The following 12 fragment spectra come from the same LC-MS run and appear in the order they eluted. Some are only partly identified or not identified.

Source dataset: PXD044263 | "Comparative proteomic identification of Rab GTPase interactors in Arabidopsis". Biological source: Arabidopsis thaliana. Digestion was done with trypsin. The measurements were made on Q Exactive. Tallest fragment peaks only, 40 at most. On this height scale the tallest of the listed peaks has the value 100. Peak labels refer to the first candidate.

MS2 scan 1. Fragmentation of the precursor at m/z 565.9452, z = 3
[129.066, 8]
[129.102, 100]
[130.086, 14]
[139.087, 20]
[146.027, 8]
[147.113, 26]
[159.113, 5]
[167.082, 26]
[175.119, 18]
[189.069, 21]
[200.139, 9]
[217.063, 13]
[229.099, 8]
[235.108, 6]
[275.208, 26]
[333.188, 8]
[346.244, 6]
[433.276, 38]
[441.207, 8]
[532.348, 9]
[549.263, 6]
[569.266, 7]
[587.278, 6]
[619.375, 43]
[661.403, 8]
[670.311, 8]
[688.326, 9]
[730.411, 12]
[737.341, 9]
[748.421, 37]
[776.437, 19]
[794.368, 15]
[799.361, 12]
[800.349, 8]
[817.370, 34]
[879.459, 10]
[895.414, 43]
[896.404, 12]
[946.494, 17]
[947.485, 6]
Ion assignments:
129.066,b2
129.102,y1-H2O
130.086,y1-NH3
147.113,y1
200.139,int. AK
275.208,y2
346.244,y3
433.276,y4
441.207,b5-NH3
532.348,y5
569.266,b6-H2O
587.278,b6
619.375,y6
670.311,b7-H2O
688.326,b7
730.411,y7-H2O
748.421,y7
799.361,b8-H2O
800.349,b8-NH3
817.370,b8
879.459,y8
Rank 1: AGSNKETEMESVSAKK (confidence 0.99)
Calculated monoisotopic mass: 1694.8145 Da
Error: -0.4 ppm

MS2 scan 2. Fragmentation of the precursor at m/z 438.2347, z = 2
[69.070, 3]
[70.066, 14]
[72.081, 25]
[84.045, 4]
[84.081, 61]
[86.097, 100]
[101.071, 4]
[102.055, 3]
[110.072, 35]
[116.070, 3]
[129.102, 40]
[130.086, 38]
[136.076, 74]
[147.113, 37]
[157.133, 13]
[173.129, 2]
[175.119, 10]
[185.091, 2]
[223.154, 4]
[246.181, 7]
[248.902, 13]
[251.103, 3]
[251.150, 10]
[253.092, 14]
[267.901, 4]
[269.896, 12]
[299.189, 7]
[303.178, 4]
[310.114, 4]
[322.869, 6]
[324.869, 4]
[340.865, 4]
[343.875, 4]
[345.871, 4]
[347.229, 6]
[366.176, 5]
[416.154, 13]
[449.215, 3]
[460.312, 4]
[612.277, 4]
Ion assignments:
72.081,imm V
84.081,imm K-NH3
86.097,imm L/I
110.072,imm H
129.102,y1-H2O
130.086,y1-NH3
136.076,imm Y
147.113,y1
223.154,int. HL-CO
246.181,y2
251.103,a2
251.150,int. HL
253.092,int. DH
299.189,y5++
347.229,y3
366.176,int. DHL
416.154,b3
460.312,y4
612.277,b5-H2O
Rank 1: YDHLTVK (confidence 0.80); alternatively something unlisted (confidence 0.20)

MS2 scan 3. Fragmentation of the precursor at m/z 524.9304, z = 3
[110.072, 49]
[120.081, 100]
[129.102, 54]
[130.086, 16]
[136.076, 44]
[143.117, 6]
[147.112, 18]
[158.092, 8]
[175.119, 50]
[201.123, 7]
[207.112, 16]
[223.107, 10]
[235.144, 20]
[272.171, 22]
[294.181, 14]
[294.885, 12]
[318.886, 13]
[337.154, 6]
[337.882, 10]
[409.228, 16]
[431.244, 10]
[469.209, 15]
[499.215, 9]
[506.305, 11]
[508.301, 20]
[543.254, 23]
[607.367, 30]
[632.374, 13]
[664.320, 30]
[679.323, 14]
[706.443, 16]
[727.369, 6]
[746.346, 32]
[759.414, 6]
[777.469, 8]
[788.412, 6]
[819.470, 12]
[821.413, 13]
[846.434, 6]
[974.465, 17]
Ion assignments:
110.072,imm H
120.081,imm F
158.092,y1-NH3
175.119,y1
207.112,a2
272.171,y2
409.228,y3
508.301,y4
607.367,y5
706.443,y6
777.469,y7
Rank 1: FSGSESSNAVVVHPR (confidence 0.98)
Calculated monoisotopic mass: 1571.7692 Da
Error: +0.1 ppm

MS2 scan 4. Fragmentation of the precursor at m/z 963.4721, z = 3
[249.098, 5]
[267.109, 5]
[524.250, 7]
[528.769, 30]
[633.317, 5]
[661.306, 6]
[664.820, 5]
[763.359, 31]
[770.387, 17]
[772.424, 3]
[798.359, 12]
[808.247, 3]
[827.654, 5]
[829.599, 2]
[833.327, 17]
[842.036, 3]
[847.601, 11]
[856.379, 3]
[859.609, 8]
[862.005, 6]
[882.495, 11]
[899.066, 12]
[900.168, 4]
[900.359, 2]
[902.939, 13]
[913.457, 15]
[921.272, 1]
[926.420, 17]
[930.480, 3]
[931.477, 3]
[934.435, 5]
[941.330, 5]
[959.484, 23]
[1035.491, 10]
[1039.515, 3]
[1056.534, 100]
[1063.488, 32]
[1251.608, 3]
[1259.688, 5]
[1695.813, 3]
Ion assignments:
524.250,b5
528.769,y10++
661.306,b6
664.820,b12++
763.359,y7
798.359,b7
913.457,y19++
926.420,b8
959.484,y9
1035.491,a9
1039.515,y10-NH3
1056.534,y10
1063.488,b9
1251.608,y24++
1695.813,b17
Rank 1: VETGHHHQHPPAPAAAGHPPVPSMAMAR (confidence 0.90)
Calculated monoisotopic mass: 2887.3871 Da
Error: +2.5 ppm

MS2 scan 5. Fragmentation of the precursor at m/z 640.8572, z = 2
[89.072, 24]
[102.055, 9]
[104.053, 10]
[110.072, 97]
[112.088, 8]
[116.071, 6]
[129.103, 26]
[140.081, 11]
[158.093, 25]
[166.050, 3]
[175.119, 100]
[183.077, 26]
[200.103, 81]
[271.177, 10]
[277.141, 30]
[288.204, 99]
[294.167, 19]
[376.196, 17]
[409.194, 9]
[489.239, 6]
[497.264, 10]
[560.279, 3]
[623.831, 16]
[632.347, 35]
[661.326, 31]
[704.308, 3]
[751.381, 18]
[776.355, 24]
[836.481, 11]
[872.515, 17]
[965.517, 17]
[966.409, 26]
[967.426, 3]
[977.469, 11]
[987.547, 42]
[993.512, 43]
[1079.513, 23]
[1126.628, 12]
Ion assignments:
102.055,imm E
110.072,imm H
112.088,imm R-NH3
158.093,y1-NH3
175.119,y1
271.177,y2-NH3
277.141,b2-NH3
288.204,y2
294.167,b2
376.196,b6++
409.194,b3
497.264,b8++
632.347,precursor-NH3++
751.381,b6
872.515,y7
965.517,a8
987.547,y8
993.512,b8
1126.628,y9-NH3
Rank 1: HRDLTQLELR (confidence 0.99)
Calculated monoisotopic mass: 1279.6997 Da
Error: +0.1 ppm

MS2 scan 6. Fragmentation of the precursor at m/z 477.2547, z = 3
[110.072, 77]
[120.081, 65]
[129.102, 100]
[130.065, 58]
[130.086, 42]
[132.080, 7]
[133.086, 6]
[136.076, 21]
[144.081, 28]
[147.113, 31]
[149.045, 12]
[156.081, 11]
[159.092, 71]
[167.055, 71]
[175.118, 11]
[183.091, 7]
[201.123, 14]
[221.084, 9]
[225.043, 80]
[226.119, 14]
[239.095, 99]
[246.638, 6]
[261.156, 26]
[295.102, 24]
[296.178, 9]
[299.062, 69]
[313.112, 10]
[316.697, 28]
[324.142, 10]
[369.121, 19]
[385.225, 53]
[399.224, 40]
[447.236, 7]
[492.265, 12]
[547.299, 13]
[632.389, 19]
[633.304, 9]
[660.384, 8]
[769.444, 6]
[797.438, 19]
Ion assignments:
110.072,imm H
120.081,imm F
129.102,y1-H2O
130.086,y1-NH3
147.113,y1
159.092,imm W
261.156,y2
399.224,b6++
447.236,y3
492.265,b7++
547.299,b4
632.389,a5
660.384,b5
769.444,a6
797.438,b6
Rank 1: RKDFLHWWNK (confidence 0.99)
Calculated monoisotopic mass: 1428.7415 Da
Error: +0.5 ppm
Protein match: NADH dehydrogenase [ubiquinone] iron-sulfur protein 7, mitochondrial (At5g11770, Q42577)
Residues: 209-218

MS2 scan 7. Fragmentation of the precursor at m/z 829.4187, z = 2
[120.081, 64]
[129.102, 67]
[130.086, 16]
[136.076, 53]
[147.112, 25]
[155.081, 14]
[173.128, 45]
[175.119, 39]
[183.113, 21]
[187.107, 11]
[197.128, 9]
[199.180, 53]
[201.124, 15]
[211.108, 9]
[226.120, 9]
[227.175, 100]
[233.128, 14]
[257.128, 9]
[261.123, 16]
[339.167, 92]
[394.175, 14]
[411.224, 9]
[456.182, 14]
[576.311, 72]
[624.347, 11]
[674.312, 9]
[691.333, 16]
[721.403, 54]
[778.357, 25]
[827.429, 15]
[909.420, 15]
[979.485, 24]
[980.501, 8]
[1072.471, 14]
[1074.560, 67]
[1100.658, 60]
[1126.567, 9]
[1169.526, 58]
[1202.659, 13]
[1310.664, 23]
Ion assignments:
120.081,imm F
173.128,a2
175.119,y1
183.113,b2-H2O
201.124,b2
624.347,y6
721.403,y7
979.485,y10
1126.567,y11
1310.664,y13
Rank 1: LSFPSFGNSPPPAPSR (confidence 0.90)
Calculated monoisotopic mass: 1656.8260 Da
Error: -1.9 ppm

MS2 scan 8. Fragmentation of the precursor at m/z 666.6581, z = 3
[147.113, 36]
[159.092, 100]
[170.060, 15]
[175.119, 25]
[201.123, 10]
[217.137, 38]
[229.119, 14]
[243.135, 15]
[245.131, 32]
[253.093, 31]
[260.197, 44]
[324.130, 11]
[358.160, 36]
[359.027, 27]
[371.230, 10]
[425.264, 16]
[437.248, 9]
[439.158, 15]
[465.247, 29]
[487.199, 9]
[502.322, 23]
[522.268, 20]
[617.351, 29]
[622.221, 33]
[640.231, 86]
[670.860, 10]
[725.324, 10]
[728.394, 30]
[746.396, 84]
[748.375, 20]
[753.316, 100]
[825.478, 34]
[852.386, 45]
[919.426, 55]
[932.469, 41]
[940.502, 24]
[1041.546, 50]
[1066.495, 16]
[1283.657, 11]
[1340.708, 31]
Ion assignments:
147.113,y1
159.092,imm W
201.123,a2
229.119,b2
243.135,int. LE
260.197,y2
358.160,int. EDL
371.230,y3-H2O
437.248,a4
465.247,b4
502.322,y4
522.268,b5
617.351,y5
746.396,y6
919.426,b9
932.469,y7
1066.495,b10
Rank 1: LDVHGPEGNFWEDLELK (confidence 0.99)
Calculated monoisotopic mass: 1996.9531 Da
Error: -0.3 ppm

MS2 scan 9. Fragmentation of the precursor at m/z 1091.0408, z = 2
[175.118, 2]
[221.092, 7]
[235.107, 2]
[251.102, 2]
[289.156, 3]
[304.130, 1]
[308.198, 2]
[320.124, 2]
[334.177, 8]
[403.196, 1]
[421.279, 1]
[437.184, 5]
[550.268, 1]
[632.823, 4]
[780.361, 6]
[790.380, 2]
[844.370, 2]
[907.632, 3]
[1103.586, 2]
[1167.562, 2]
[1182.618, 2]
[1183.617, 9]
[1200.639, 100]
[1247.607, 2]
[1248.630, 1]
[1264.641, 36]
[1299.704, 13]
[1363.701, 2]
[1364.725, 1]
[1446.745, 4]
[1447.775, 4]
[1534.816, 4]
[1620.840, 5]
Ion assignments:
175.118,y1
221.092,b2
308.198,int. PPL
334.177,b3
421.279,int. PPLI
632.823,y12++
780.361,y8-CH4SO
844.370,y8
1103.586,y11-CH4SO
1167.562,y11
1200.639,y12-CH4SO
1247.607,y12-NH3
1264.641,y12
1299.704,y13-CH4SO
1363.701,y13
1620.840,y16-CH4SO
Rank 1: YGLYSSFVPPLIYAGM[Oxidation]GSSR (confidence 0.90)
Calculated monoisotopic mass: 2180.0612 Da
Error: +2.7 ppm

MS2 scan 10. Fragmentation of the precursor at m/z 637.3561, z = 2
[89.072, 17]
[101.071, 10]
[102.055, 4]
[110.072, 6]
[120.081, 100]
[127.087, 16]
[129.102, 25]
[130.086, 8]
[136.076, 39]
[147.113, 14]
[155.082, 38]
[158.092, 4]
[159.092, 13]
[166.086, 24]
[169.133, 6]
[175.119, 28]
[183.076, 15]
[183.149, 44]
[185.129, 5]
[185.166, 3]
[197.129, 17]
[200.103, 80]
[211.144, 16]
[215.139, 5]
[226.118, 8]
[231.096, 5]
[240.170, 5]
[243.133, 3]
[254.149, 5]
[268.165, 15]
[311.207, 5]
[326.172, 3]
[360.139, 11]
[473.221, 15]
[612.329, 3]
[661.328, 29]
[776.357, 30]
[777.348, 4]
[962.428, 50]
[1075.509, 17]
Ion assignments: none
Rank 1: not identified

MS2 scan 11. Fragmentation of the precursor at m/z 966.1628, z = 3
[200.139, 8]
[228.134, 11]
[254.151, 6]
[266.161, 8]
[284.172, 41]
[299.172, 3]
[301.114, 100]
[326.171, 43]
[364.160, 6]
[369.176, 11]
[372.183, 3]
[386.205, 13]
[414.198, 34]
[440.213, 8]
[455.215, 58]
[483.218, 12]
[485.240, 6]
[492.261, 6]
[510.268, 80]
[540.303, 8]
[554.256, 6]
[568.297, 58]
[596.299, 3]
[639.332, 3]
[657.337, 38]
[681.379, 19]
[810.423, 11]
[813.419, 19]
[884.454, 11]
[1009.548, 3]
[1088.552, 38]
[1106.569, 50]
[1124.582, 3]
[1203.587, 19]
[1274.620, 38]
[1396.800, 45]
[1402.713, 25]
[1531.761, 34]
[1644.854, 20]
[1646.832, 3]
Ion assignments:
200.139,int. KA
228.134,int. NL
266.161,y2-H2O
284.172,y2
299.172,int. ANL
301.114,b3
326.171,int. PVE
364.160,int. PEH
386.205,a4
414.198,b4
455.215,int. PVEE
485.240,b5
492.261,y4-H2O
510.268,y4
554.256,b6-H2O
568.297,int. PVEEL
639.332,y5-H2O
657.337,y5
681.379,int. PVEELI
813.419,y7
884.454,y8
1088.552,y10
1106.569,y20++
1203.587,y11
1274.620,y12
1402.713,y13
1531.761,y14
1644.854,y15
Rank 1: DANLASIPVEELIEKADGFAGVFPEHK (confidence 0.99)
Calculated monoisotopic mass: 2895.4654 Da
Error: +0.4 ppm

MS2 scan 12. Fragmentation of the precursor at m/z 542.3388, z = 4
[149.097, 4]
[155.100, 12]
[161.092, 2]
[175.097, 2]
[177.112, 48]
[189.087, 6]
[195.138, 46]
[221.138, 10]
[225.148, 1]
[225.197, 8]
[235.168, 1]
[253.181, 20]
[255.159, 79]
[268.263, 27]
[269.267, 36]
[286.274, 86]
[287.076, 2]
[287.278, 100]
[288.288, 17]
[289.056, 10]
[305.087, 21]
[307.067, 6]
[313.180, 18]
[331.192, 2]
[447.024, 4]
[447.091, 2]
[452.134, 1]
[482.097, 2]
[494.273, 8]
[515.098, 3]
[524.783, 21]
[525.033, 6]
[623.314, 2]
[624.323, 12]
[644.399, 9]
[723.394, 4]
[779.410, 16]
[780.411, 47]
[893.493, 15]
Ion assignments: none
Rank 1: no confident match